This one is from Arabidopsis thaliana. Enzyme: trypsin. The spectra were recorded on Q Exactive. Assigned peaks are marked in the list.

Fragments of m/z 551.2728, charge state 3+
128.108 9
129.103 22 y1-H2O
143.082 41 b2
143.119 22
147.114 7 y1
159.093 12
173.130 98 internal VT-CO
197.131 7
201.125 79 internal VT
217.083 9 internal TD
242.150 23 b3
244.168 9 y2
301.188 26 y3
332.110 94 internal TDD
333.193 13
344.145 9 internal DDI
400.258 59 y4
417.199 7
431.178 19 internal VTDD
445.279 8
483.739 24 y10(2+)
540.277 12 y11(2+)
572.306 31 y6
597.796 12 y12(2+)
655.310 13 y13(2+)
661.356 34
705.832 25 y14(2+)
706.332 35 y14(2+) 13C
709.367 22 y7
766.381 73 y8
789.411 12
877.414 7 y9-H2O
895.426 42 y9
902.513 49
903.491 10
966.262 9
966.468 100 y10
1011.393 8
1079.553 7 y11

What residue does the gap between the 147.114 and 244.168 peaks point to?
Gap: 97.054 | Match: proline (P) | Residue mass: 97.053

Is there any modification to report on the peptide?
No modification to report.

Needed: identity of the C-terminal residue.
K (lysine).

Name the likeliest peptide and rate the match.
AAVTDDIAEGHGDVGPK
Confidence: 0.99
Other possibilities: n/a

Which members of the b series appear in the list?
b2 and b3.

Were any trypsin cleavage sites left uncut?
No site was missed.